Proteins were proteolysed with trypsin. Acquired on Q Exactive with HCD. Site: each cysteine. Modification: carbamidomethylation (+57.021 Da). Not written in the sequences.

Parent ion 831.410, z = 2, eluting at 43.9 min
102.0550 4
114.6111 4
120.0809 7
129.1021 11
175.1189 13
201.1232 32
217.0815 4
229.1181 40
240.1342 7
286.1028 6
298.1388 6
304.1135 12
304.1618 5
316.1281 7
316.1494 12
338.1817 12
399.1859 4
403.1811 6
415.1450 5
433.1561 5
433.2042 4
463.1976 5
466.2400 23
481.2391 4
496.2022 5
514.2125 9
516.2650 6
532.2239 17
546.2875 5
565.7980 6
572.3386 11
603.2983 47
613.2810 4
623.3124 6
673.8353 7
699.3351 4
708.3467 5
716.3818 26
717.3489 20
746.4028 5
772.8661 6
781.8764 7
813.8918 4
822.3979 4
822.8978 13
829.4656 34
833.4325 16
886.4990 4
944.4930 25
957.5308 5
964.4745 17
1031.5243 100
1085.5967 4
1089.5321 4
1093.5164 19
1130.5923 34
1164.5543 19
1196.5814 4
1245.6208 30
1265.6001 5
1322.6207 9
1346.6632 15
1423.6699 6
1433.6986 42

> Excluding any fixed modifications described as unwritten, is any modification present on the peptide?
No, none.

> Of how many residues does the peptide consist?
Number of residues: 14.

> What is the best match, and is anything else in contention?
1) VESTDVSDLLHQYR [high]

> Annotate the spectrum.
y1 175.1189, y2 338.1817, y3 466.2400, y4 603.2983, y5 716.3818, y6 829.4656, y7 944.4930, y8 1031.5243, y8^2 516.2650, y9 1130.5923, y9^2 565.7980, y10 1245.6208, y10^2 623.3124, y11 1346.6632, y11^2 673.8353, y12 1433.6986, y12^2 717.3489, y13^2 781.8764, b2 229.1181, b3 316.1494, b5 532.2239, b11 1196.5814, y12-18^2 708.3467, y13-18^2 772.8661, b3-18 298.1388, b4-18 399.1859, b5-18 514.2125, b6-18 613.2810, a2 201.1232, parent-18^2 822.3979, parent-17^2 822.8978, internal ES 217.0815, internal STD-18 286.1028, internal STD 304.1135, internal STDV 403.1811, internal ESTD 433.1561, imm(E) 102.0550
Probably mixed in: EWFLQAAKDPSAVAK/2 at m/z 830.94, with b2 316.1281, b3 463.1976, y6 572.3386, y9 886.4990, y10 957.5308, y11 1085.5967, b9 1089.5321